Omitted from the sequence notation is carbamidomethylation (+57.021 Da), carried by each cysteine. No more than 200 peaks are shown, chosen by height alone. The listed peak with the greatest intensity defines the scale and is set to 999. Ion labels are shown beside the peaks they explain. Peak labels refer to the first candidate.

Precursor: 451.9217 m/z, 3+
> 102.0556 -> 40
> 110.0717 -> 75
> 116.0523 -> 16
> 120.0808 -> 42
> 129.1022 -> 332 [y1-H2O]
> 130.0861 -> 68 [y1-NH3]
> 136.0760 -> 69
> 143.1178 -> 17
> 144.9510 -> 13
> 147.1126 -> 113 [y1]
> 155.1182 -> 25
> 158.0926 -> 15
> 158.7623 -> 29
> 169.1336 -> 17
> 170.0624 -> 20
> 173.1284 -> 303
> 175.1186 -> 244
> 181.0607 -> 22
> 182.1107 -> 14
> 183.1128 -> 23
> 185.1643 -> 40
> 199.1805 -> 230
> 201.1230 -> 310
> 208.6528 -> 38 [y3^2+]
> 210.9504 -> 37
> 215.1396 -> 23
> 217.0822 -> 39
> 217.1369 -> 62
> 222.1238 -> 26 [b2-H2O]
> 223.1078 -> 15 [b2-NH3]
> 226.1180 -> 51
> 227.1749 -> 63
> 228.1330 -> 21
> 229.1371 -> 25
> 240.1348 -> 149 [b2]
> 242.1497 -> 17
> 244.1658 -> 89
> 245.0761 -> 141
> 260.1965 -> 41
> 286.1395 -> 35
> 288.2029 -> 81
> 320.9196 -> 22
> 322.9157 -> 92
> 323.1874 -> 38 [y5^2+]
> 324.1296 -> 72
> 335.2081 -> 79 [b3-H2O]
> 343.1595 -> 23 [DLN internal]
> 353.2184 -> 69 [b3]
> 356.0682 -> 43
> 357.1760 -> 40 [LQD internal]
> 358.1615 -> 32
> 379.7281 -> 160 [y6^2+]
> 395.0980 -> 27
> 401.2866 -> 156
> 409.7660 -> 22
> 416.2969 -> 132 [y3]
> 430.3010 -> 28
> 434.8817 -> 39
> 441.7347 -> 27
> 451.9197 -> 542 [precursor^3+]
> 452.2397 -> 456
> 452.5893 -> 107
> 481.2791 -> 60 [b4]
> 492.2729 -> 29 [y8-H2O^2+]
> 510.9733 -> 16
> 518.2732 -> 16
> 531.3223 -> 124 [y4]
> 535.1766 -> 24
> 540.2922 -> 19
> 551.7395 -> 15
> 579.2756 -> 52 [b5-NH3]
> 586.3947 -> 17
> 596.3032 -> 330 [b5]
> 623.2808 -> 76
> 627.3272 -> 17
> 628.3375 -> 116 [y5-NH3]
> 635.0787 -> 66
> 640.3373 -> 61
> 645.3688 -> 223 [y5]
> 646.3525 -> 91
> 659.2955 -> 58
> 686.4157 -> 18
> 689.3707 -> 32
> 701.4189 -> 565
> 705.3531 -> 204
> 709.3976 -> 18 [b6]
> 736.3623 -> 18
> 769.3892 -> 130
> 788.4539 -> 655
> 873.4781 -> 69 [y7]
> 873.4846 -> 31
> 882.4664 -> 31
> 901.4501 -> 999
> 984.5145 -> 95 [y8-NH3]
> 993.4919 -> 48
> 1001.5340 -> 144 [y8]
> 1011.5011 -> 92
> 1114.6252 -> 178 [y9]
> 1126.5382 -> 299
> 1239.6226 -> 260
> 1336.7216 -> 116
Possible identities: {"(pyro)-QKLQDLNDLRK": "high"}
Modifications: cyclisation to pyroglutamate on the N-terminus; Molecular formula: C58H100N18O19; From protein: Protein Hook homolog 1 (HOOK1, Q9UJC3); Position in protein: 328-338; Organism: Homo sapiens; Neutral mass: 1352.743 Da

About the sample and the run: Sample species: Homo sapiens. Sample conditions: strain: HCT116; material: cells; treatment: DSP crosslinking; extract: immunoprecipitation, on-bead tryptic digest. The proteins underwent trypsin digestion. The instrument was Q Exactive Plus. Processing: isotope clusters collapsed and converted to charge 1; other peaks left as measured.